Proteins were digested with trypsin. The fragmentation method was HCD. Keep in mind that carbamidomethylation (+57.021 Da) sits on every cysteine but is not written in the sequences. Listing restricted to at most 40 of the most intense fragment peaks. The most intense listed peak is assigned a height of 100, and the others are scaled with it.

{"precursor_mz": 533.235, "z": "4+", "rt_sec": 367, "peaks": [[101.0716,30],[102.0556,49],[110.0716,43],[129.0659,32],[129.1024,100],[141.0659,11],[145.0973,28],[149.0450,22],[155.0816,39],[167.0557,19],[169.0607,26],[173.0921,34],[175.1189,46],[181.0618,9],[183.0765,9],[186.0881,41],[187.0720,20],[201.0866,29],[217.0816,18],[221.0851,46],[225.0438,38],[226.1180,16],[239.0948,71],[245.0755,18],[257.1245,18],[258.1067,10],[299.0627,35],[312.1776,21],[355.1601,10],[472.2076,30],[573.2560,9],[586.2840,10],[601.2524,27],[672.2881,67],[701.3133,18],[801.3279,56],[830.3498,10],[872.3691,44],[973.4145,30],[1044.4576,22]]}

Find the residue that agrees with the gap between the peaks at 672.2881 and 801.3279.
Between the peaks lies a gap of 129.0398, matching glutamate (E), for which the residue mass is 129.0426.

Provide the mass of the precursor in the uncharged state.
2128.911 Da, i.e. (m/z − 1.00728) × 4.

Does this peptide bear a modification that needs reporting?
No, nothing to report.

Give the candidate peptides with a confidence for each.
1) DEKAEAGEAGQATAEAECHR (99%)

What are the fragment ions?
175.1189: y1, 312.1776: y2, 472.2076: y3, 601.2524: y4, 201.0866: y4+++, 672.2881: y5, 801.3279: y6, 872.3691: y7, 973.4145: y8, 1044.4576: y9, 245.0755: b2, 573.2560: b5, 701.3133: b7, 830.3498: b8, 355.1601: b3-H2O, 217.0816: a2, 129.0659: internal AG, 145.0973: internal AT-CO, 155.0816: internal AT-H2O, 169.0607: internal GE-H2O, 173.0921: internal AT, 186.0881: internal GQ, 187.0720: internal GE, 257.1245: internal AGQ, 258.1067: internal EAG, 101.0716: imm(Q), 102.0556: imm(E), 110.0716: imm(H)